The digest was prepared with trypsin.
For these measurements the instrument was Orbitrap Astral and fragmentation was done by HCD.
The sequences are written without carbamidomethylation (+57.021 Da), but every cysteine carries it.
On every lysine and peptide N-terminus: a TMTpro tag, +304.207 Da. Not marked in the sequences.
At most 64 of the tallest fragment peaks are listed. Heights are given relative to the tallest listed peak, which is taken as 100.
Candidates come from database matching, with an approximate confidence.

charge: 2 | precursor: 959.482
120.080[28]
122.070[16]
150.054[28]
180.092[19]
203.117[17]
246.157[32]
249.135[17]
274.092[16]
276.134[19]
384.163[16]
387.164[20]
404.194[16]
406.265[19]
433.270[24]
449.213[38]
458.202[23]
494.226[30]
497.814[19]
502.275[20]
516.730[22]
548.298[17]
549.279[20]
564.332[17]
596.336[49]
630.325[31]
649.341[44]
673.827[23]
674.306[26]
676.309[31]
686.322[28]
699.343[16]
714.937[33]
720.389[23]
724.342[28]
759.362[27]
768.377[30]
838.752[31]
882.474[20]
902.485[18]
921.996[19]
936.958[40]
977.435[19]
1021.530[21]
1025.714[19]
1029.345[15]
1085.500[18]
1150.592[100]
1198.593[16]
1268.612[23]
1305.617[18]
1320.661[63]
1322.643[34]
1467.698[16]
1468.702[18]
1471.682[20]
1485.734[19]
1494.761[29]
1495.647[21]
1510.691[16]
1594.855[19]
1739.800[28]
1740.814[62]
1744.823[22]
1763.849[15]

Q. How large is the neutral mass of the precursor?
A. Subtract 1.00728 from the m/z and multiply the result by 2: 1916.949 Da.

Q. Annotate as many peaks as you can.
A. y2 +AR (246.157), y4 +QQ (502.275), y5 +F (649.341), y6 +A (720.389), y9 +STL (1021.530), y10 +E (1150.592), y12 +GD (1322.643), b1 +Q (433.270), b2 +Y (596.336), b4 +GD (768.377), b7 +EST (1085.500), b8 +L (1198.593), y12-NH3 (1305.617), y13-H2O (1467.698), internal FQQ (404.194), imm(F) (120.080), y13-H2O isotope (1468.702)

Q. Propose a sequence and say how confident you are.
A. QYGDESTLAFQQAR (very high, 99%)